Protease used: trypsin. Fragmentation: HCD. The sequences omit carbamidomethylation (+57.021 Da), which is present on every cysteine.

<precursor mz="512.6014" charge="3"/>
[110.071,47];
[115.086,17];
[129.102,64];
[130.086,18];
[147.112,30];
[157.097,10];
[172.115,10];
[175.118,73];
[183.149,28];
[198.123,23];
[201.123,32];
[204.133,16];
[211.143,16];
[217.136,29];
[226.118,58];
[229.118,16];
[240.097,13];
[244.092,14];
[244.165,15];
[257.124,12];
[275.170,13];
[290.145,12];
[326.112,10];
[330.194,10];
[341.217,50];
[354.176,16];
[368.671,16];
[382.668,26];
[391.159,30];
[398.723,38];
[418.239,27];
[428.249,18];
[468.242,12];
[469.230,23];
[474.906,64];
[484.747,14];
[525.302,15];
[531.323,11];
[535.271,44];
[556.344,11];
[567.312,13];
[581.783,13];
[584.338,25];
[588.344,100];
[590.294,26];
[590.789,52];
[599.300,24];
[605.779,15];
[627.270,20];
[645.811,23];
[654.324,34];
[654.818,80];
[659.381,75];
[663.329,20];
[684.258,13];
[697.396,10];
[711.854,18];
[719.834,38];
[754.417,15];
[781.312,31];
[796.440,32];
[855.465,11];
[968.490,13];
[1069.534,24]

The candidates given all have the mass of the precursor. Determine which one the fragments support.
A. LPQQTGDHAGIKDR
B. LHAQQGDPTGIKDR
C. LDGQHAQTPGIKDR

LPQQTGDHAGIKDR, labeled A. Matches (b and y ions) = 17 for A, 6 for B and 7 for C.

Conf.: high
Peak assignments:
* 110.071 = immonium H
* 175.118 = y1
* 183.149 = a2
* 198.123 = int. PQ-CO
* 211.143 = b2
* 226.118 = int. PQ
* 257.124 = int. QQ
* 290.145 = y2
* 330.194 = y6²⁺
* 354.176 = int. PQQ
* 398.723 = y7²⁺
* 418.239 = y3
* 474.906 = y13³⁺
* 484.747 = y9²⁺
* 531.323 = y4
* 535.271 = y10²⁺
* 588.344 = y5
* 590.294 = y11-H2O²⁺
* 590.789 = y11-NH3²⁺
* 599.300 = y11²⁺
* 627.270 = int. PQQTGD
* 654.324 = y12-H2O²⁺
* 654.818 = y12-NH3²⁺
* 659.381 = y6
* 663.329 = y12²⁺
* 711.854 = y13²⁺
* 796.440 = y7
* 968.490 = y9
* 1069.534 = y10